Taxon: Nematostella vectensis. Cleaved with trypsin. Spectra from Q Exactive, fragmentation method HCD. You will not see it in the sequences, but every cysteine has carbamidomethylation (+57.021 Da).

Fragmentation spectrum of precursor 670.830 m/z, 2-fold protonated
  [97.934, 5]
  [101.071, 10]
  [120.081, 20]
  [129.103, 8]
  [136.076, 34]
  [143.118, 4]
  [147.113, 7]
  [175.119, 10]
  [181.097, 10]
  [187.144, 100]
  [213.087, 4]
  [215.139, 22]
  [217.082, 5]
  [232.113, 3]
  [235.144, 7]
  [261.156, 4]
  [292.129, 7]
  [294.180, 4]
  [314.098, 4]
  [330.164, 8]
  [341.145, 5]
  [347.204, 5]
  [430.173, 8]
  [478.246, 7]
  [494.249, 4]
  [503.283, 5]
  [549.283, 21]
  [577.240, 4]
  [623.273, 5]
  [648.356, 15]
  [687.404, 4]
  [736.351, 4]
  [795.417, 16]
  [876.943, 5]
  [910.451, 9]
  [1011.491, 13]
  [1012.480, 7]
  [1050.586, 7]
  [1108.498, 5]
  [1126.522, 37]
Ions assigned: 175.119 (y1 +R); 347.204 (y3 +AT); 478.246 (y4 +M); 549.283 (y5 +A); 648.356 (y6 +V); 795.417 (y7 +F); 910.451 (y8 +D); 1011.491 (y9 +T); 1126.522 (y10 +D); 215.139 (b2 +TL); 330.164 (b3 +D); 1108.498 (y10-H2O); 187.144 (a2); 217.082 (internal DT); 120.081 (immonium F)
Interpretation: TLDTDFVAMATR - 99%
Monoisotopic mass: 1339.6442 Da
Matched intensity: 63%
Bonds covered: 9 of 11
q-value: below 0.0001
Residues the ladder does not order: T1-L2, A10-T11